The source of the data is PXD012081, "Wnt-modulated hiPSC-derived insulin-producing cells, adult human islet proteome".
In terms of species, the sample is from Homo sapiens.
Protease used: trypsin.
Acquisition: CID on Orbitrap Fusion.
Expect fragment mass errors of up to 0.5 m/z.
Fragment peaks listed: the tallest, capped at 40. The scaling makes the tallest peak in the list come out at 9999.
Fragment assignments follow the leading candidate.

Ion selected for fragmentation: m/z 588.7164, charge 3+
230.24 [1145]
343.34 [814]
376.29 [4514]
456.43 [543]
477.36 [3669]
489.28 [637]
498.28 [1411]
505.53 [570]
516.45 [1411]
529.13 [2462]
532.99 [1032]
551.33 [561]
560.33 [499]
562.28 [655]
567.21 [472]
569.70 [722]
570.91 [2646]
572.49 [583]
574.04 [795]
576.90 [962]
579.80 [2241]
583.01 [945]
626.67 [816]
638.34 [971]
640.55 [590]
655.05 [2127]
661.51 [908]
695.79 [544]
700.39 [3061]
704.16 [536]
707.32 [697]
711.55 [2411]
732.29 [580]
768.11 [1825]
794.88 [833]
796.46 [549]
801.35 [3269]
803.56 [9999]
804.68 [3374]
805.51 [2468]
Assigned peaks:
- 376.29: y(1) +K(+229.16)
- 655.05: y(7)++
- 711.55: y(8)++ +I
- 343.34: b(1) +(+229.16)-L
- 456.43: b(2) +I
- 516.45: b(7)++
- 626.67: y(6)++ or b(4)
- 583.01: parent-H2O+++
Peptide: (+229.16)-LIGLYNQK(+229.16)K(+229.16) 90%
Precursor mass error: -0.2 ppm
Explained intensity: 21%
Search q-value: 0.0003
From protein: Synaptic vesicle membrane protein VAT-1 homolog-like (VAT1L, Q9HCJ6)
Observed mass: 1763.127 Da
Order not fixed by the main ion series: G3-Q7